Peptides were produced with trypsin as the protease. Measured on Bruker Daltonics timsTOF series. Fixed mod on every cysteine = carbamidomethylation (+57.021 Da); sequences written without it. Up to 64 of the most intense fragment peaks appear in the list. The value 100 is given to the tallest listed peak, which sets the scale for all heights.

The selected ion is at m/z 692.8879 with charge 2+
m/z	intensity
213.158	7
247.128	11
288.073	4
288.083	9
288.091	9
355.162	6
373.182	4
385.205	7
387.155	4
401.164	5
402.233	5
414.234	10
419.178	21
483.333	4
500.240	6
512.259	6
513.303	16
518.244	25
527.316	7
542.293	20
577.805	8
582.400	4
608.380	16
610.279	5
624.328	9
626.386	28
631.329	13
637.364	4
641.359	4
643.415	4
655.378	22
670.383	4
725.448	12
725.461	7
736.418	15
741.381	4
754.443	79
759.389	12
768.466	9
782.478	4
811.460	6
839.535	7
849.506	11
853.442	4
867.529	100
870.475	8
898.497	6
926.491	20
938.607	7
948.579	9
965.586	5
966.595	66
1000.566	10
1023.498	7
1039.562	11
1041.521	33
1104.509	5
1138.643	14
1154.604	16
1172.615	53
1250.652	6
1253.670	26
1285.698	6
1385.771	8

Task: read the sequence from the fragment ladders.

The precursor m/z of 692.8879 at charge 2+ translates to a neutral mass of 1383.761 Da.

y series, read from the C-terminus, beginning at water plus a proton (19.018):
y2 247.128: +228.110 = tentatively D + L/I, or E + V, or M + P, order unknown
y4 419.178: +172.050 = tentatively D + G, order unknown
y5 518.244: +99.066 = V
y6 631.329: +113.085 = L/I
y7 759.389: +128.060 = Q
y9 1000.566: +241.177 = tentatively K + L/I, order unknown
y11 1172.615: +172.049 = tentatively D + G, order unknown
y12 1285.698: +113.083 = L/I
Delta mass, final y ion to intact peptide (MH+): 99.07 = V

Starting from a proton (1.007), the b series reads from the N-terminus:
b2 213.158: +212.151 = tentatively L/I + V, order unknown
b4 385.205: +172.047 = tentatively D + G, order unknown
b5 513.303: +128.098 = K
b6 626.386: +113.083 = L/I
b7 754.443: +128.057 = Q
b8 867.529: +113.086 = L/I
b9 966.595: +99.066 = V
b11 1138.643: +172.048 = tentatively D + G, order unknown
b12 1253.670: +115.027 = D
(MH+ - H2O) less the final b ion: 113.09 = L/I

Sequence with mass gaps: VL{172.047}KLQLV{172.048}DL. Any L could be I.

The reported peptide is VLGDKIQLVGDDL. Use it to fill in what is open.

- GD: calculated 172.048, observed 172.047
- GD: calculated 172.048, observed 172.048
Total: 1383.761 Da calculated, 1383.761 Da from the precursor.

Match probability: 99%
Assignments: 213.16 -> b2; 247.13 -> y2; 288.08 -> internal GDD; 385.21 -> b4; 401.16 -> y4-H2O; 414.23 -> internal LGDK; 419.18 -> y4; 500.24 -> y5-H2O; 513.30 -> b5; 518.24 -> y5; 577.81 -> y11-H2O++; 608.38 -> b6-H2O; 626.39 -> b6; 631.33 -> y6; 741.38 -> y7-H2O; 754.44 -> b7; 759.39 -> y7; 839.54 -> a8; 867.53 -> b8; 938.61 -> a9; 948.58 -> b9-H2O; 966.60 -> b9; 1000.57 -> y9; 1138.64 -> b11; 1154.60 -> y11-H2O; 1172.62 -> y11; 1253.67 -> b12; 1285.70 -> y12